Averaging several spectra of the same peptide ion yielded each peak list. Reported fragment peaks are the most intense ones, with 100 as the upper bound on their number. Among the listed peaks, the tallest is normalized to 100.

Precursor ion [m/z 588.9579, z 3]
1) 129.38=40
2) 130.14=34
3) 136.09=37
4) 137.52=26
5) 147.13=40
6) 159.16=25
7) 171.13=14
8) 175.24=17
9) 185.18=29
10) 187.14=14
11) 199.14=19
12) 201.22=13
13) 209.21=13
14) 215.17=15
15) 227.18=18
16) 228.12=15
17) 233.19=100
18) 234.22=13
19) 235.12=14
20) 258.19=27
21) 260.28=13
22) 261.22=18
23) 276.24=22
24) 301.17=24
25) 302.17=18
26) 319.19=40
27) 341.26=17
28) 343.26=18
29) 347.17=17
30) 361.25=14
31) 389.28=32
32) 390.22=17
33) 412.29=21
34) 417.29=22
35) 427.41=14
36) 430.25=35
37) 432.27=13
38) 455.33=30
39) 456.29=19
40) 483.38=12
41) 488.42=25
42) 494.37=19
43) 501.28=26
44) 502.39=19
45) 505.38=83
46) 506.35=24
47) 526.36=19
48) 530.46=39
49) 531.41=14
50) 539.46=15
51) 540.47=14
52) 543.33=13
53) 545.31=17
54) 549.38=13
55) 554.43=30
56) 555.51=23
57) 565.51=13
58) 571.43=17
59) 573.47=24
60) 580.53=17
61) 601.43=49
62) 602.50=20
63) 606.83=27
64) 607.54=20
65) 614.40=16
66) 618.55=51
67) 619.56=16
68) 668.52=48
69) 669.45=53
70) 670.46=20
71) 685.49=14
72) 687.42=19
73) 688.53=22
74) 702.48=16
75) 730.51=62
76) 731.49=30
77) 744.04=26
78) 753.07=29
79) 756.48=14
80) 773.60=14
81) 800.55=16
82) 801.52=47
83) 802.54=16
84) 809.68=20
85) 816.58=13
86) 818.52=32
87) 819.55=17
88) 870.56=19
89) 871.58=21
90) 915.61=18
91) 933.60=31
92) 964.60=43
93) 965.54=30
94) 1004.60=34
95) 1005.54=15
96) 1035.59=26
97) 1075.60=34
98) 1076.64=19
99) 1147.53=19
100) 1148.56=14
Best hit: FLEYHAAN[Deamidated]SGWVIEK 0.99
PTMs: deamidation on N8
Monoisotopic mass: 1763.8519 Da
Stretches of unproven order: G10-W11
Explained peaks: 147.13 (y1 +K) | 276.24 (y2 +E) | 389.28 (y3 +I) | 488.42 (y4 +V) | 731.49 (y6 +GW) | 818.52 (y7 +S) | 933.60 (y8 +N[Deamidated]) | 1004.60 (y9 +A) | 1075.60 (y10 +A) | 606.83 (y11²⁺ +H) | 688.53 (y12²⁺ +Y) | 753.07 (y13²⁺ +E) | 809.68 (y14²⁺ +L) | 261.22 (b2 +FL) | 258.19 (y2-H2O) | 233.19 (a2) | 136.09 (imm. Y) | 159.16 (imm. W) | 819.55 (y7 13C) | 1005.54 (y9 13C) | 1076.64 (y10 13C)

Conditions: Species of origin: Zea mays. These are HCD spectra. MS2 resolution: low (0.5 m/z tolerance).